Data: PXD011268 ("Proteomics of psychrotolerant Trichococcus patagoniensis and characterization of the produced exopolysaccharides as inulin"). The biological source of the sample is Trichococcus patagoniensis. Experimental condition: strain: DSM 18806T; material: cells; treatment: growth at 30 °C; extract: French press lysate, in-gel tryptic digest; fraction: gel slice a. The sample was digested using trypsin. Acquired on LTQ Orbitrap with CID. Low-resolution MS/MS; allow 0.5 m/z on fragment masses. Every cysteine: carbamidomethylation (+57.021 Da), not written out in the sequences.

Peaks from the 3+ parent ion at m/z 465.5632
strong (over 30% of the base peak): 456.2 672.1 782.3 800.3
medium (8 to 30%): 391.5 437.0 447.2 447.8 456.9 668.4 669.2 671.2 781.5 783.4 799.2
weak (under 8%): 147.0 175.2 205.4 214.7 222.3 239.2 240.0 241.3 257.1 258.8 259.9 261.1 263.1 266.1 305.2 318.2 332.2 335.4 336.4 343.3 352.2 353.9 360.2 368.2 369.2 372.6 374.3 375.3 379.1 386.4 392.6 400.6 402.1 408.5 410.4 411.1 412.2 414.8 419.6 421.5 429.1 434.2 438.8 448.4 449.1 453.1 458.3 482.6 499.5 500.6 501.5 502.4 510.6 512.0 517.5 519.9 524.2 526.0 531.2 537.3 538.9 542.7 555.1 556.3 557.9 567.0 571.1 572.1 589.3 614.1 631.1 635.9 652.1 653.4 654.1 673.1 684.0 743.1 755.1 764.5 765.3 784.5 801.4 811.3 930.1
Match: YVHLATGNYNDK
Confidence: 0.90
Modifications: none | Calculated mass: 1393.6626 Da | Matched intensity: 3% | Bond coverage: 3 of 11 | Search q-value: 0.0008 | Source protein: Polyphosphate kinase (ppk, A0A2T5IBN3) | Position in protein: 460-471 | Taxon: Trichococcus patagoniensis | Precursor neutral mass: 1393.668 Da | Residues whose order the peaks leave open: Y1-V2, H3-A5, T6-D11
Peaks accounted for: 147.0 (y1), 263.1 (b2), 567.0 (y10++), 811.3 (y7)